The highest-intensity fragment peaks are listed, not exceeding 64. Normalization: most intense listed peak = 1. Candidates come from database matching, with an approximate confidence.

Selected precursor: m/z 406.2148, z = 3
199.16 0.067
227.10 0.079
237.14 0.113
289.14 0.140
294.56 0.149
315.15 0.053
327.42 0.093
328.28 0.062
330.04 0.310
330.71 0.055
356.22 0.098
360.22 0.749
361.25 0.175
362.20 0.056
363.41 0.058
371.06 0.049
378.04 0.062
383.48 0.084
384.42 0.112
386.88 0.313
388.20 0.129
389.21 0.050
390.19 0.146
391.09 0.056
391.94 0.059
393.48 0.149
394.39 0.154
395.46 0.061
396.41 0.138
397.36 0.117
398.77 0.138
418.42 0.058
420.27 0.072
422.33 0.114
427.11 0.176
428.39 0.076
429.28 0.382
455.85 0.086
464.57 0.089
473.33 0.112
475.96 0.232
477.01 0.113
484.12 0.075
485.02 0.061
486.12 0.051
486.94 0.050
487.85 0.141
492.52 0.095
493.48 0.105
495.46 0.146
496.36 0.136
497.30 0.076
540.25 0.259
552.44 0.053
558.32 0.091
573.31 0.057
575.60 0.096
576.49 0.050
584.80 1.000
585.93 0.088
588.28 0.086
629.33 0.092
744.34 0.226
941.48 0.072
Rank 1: EIMALADLANR
Estimated probability: 50%
Competing matches: EIMALADIANR - 50%
Peak annotations, assuming the first: 289.14 y2, 360.22 y3, 473.33 y4, 237.14 y4++, 588.28 y5, 294.56 y5++, 330.04 y6++, 386.88 y7++, 422.33 y8++, 487.85 y9++, 558.32 b5, 629.33 b6, 315.15 b6++, 744.34 b7, 429.28 b8++, 356.22 b3-H2O, 427.11 b4-H2O, 540.25 b5-H2O, 420.27 b8-H2O++, 455.85 b9-H2O++, 361.25 y3 13C

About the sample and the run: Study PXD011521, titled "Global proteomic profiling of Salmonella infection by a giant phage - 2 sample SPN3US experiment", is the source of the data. Peptides were generated by digestion with trypsin. Run on LTQ Orbitrap Velos. Expect fragment mass errors of up to 0.5 m/z.